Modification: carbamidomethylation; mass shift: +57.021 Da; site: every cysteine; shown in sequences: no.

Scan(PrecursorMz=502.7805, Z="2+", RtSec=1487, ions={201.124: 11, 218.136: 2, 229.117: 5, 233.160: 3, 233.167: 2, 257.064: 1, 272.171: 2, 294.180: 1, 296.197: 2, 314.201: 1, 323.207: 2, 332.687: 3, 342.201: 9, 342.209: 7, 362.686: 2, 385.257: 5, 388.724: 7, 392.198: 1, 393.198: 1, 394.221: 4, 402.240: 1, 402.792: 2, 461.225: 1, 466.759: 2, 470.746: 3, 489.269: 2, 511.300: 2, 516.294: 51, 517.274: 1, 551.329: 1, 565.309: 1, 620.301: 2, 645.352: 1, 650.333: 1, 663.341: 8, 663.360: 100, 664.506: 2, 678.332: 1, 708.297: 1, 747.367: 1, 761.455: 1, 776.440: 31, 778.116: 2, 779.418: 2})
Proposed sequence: DLLFMLPR, 99%
Mods: none; Formula: C47H77N11O11S; Error: -6.0 ppm; Bond coverage: 5 of 7; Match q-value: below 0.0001; Taxon: Akkermansia muciniphila; Precursor neutral mass: 1003.546 Da; Order taken from the database: D1-L2, P7-R8
Fragment annotation: 272.171 (y(2)), 385.257 (y(3)), 516.294 (y(4)), 663.360 (y(5)), 776.440 (y(6)), 388.724 (y(6) 2+), 229.117 (b(2)), 342.201 (b(3)), 489.269 (b(4)), 620.301 (b(5)), 201.124 (a(2)), 314.201 (a(3)), 392.198 (internal LFM)

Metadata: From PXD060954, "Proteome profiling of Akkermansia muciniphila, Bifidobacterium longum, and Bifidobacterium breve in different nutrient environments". Organism of origin: Akkermansia muciniphila ATCC BAA-835. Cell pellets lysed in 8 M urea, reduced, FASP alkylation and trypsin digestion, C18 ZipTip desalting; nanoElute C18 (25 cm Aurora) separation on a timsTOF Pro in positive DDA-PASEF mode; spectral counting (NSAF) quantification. Peptides were generated by digestion with trypsin. Measured on timsTOF Pro.